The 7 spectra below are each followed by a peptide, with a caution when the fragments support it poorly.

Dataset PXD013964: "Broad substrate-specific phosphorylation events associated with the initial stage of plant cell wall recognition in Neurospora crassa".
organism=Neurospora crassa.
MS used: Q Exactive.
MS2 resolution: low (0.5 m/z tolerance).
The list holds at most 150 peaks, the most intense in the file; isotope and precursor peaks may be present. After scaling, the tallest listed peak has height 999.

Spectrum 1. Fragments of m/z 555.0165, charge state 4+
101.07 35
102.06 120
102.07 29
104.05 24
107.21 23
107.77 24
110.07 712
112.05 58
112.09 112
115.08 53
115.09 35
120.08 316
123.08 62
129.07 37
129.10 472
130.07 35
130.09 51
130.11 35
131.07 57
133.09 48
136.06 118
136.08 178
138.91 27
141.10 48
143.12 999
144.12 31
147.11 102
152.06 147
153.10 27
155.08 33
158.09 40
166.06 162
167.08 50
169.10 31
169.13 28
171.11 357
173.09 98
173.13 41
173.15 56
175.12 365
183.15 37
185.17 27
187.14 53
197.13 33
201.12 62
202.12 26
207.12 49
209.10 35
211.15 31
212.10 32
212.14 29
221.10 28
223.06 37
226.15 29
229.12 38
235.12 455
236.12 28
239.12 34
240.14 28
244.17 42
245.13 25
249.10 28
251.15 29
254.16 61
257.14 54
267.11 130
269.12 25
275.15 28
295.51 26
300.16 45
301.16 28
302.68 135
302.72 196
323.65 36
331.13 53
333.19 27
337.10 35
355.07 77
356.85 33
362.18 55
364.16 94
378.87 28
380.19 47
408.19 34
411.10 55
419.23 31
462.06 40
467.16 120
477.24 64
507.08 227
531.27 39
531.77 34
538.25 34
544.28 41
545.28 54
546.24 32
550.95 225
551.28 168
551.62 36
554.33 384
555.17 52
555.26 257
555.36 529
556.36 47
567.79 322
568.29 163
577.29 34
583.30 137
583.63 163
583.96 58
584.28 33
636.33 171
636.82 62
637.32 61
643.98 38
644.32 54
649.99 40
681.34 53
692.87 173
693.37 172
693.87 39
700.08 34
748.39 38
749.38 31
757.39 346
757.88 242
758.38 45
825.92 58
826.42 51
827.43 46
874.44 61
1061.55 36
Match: unassigned

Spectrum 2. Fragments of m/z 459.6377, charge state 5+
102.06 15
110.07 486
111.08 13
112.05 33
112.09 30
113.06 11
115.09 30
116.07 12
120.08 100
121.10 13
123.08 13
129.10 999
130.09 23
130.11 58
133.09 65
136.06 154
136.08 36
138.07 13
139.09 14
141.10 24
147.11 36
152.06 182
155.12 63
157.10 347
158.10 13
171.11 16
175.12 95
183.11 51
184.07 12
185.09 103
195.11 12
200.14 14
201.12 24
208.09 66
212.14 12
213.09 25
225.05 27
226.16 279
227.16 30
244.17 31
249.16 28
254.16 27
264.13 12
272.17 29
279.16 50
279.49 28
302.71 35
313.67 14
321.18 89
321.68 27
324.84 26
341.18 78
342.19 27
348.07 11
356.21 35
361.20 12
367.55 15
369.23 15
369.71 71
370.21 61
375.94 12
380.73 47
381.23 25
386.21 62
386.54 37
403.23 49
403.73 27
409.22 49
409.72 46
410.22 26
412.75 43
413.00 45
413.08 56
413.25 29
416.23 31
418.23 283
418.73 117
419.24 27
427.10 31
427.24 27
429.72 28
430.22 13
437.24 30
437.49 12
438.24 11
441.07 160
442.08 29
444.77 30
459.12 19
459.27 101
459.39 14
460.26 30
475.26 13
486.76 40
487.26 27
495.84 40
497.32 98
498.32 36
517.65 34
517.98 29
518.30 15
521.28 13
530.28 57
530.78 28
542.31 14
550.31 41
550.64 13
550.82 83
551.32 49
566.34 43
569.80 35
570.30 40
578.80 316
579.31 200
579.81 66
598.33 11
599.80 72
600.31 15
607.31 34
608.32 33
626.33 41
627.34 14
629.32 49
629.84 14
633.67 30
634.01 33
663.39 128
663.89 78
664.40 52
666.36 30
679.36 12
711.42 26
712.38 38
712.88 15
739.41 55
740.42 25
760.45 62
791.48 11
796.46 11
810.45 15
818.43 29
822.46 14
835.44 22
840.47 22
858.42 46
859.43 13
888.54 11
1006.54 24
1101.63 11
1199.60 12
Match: unknown

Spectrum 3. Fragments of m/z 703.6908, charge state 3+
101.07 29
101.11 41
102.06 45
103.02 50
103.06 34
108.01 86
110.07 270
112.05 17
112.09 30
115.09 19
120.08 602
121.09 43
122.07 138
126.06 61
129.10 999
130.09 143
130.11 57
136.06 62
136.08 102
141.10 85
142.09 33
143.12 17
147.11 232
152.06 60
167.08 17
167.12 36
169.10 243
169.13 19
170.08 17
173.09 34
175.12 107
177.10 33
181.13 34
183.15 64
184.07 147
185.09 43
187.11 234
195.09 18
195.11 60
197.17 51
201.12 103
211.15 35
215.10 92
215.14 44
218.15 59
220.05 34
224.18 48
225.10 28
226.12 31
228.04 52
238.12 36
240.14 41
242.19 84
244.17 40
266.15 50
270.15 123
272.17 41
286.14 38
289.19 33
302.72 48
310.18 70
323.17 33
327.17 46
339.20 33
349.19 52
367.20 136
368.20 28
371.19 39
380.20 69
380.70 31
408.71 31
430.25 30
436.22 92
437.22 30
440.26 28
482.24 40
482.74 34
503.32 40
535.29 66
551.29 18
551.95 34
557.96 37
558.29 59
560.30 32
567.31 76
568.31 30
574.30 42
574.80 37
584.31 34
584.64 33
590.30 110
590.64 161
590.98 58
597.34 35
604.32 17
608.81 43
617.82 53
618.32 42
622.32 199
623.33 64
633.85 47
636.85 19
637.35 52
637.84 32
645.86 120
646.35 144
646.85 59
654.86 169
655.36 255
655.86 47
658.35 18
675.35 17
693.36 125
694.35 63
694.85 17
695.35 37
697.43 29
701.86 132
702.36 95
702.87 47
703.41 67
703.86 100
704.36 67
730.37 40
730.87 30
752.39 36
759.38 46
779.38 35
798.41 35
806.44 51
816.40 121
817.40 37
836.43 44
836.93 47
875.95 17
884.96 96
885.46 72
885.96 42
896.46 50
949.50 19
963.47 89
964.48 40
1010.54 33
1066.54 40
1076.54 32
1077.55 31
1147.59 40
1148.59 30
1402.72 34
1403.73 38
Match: unassigned

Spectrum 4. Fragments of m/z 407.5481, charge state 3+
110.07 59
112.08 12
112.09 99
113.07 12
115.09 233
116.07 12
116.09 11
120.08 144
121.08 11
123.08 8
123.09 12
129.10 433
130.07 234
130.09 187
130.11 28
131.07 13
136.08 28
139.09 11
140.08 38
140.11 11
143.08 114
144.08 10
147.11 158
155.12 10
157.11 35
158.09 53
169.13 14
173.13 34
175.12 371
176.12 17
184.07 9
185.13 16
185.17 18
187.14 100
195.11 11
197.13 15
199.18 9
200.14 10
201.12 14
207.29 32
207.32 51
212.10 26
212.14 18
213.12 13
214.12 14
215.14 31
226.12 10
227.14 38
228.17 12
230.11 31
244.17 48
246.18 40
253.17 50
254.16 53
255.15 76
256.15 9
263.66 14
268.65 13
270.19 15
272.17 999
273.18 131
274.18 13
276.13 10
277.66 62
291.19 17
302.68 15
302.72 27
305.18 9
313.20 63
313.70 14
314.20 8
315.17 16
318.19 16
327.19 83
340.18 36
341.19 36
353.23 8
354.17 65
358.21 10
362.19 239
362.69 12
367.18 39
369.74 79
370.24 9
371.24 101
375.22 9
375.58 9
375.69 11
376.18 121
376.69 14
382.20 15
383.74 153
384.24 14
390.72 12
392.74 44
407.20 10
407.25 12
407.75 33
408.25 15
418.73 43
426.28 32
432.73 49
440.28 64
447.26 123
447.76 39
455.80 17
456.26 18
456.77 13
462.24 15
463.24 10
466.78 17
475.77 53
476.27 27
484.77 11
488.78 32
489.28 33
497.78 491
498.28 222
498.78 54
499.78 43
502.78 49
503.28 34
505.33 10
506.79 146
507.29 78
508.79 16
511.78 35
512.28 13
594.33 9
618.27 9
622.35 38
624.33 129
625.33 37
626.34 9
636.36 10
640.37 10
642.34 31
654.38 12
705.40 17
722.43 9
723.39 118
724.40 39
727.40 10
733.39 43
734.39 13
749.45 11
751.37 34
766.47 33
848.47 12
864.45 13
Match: KTIRPWS[+79.9663]PR
P(correct): 99%
Other contenders: none close
Mods: phosphorylation on S7; Elemental formula: C52H86N17O15P
Labelled peaks:
* 175.12 = y1
* 272.17 = y2
* 230.11 = b2
* 624.33 = y5-98
* 447.26 = y7-98^2
* 497.78 = y8-98^2
* 212.10 = b2-18
* 426.28 = b7-98^2

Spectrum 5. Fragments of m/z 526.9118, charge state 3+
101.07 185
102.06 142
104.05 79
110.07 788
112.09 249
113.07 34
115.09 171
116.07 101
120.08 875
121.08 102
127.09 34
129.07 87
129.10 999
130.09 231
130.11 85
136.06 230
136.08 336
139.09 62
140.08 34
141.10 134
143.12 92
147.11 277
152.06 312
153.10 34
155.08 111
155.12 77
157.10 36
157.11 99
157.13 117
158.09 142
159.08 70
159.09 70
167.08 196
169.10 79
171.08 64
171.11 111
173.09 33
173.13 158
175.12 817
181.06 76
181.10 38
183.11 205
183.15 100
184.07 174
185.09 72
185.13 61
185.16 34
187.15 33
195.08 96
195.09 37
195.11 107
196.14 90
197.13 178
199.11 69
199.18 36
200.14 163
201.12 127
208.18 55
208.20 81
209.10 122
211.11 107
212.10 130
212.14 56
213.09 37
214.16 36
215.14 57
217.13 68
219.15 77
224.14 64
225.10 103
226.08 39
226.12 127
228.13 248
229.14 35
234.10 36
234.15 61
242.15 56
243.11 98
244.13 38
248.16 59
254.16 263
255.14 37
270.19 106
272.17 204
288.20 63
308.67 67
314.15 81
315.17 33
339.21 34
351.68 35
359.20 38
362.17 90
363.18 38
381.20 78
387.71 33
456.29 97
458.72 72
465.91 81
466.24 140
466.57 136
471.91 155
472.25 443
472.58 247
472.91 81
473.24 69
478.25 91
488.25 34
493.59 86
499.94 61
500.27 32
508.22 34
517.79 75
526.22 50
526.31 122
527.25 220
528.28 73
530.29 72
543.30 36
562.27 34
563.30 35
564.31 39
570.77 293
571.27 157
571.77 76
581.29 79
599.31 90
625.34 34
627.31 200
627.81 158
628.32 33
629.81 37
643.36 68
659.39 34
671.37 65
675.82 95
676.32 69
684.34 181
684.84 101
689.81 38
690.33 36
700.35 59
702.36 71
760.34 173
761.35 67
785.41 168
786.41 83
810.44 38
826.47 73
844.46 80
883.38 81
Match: LNLSHRPSNS[+79.9663]SMR
P(correct): 45%
Other contenders: LNLSHRPSNSS[+79.9663]MR 40%; LNLSHRPS[+79.9663]NSSMR 15%
The peaks do not settle the modification site.
Labelled peaks (top candidate):
* 175.12 = y1
* 228.13 = b2
* 157.13 = y1-18
* 211.11 = b2-17
* 200.14 = a2
* 104.05 = immonium M
* 110.07 = immonium H

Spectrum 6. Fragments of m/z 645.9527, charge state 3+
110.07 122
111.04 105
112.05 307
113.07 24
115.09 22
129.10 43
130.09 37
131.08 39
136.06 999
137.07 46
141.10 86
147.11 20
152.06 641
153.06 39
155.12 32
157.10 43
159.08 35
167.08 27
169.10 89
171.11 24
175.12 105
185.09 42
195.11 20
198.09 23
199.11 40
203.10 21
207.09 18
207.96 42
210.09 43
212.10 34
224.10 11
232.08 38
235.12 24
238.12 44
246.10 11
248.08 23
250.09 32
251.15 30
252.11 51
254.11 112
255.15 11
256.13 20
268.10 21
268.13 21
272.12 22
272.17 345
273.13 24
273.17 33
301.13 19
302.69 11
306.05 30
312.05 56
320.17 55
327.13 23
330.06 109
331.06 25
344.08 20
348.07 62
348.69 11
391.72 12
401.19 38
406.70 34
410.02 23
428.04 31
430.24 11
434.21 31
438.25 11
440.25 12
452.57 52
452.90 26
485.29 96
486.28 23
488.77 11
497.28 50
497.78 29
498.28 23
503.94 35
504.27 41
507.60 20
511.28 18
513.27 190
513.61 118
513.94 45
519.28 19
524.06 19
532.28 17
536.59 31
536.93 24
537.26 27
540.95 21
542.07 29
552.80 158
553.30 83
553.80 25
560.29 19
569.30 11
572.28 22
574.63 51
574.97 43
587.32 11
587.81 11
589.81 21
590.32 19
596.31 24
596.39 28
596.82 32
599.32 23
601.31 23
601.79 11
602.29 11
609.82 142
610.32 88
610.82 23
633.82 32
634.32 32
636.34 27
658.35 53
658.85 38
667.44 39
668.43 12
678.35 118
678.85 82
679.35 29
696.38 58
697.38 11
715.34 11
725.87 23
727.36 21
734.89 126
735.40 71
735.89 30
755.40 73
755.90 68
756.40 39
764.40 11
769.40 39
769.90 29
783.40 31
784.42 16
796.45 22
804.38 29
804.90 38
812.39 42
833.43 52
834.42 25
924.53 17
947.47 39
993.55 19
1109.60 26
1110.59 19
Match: T[+79.9663]TSIHNPQSRPTPS[+79.9663]PR
P(correct): 55%
Other contenders: TTS[+79.9663]IHNPQSRPTPS[+79.9663]PR 20%; TT[+79.9663]SIHNPQSRPTPS[+79.9663]PR 15%
The peaks do not settle the modification site.
Labelled peaks (top candidate):
* 175.12 = y1
* 272.17 = y2
* 485.29 = y12^3
* 254.11 = y2-18
* 609.82 = y11-98^2
* 678.35 = y12-98^2
* 734.89 = y13-98^2
* 185.09 = b2-98
* 601.31 = b11-98^2
* 552.80 = b10-98^2 or y10-98^2
* 110.07 = immonium H

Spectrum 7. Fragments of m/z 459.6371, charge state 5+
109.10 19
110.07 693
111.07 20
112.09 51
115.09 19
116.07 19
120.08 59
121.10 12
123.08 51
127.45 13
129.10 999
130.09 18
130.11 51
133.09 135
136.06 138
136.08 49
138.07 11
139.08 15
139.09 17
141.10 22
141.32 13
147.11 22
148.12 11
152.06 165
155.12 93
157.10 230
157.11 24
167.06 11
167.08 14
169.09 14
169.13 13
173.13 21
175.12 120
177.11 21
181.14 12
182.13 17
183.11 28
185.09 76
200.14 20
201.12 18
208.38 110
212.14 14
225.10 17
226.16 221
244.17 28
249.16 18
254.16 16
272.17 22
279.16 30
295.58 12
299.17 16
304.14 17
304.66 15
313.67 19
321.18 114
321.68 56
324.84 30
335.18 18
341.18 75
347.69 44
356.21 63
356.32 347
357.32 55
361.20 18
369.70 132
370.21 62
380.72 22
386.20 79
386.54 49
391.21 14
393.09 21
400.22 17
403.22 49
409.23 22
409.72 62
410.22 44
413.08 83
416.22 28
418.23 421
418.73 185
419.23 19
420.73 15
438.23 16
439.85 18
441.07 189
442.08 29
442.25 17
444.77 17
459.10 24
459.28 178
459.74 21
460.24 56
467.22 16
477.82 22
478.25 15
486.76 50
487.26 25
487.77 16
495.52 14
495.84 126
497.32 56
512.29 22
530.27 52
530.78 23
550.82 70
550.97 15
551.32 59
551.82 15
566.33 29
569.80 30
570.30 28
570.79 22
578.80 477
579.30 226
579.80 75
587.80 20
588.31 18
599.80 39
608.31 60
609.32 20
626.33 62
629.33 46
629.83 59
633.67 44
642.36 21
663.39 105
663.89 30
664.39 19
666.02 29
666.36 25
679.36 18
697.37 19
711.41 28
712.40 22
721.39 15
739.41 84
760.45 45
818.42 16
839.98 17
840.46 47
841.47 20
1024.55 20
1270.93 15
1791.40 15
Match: unassigned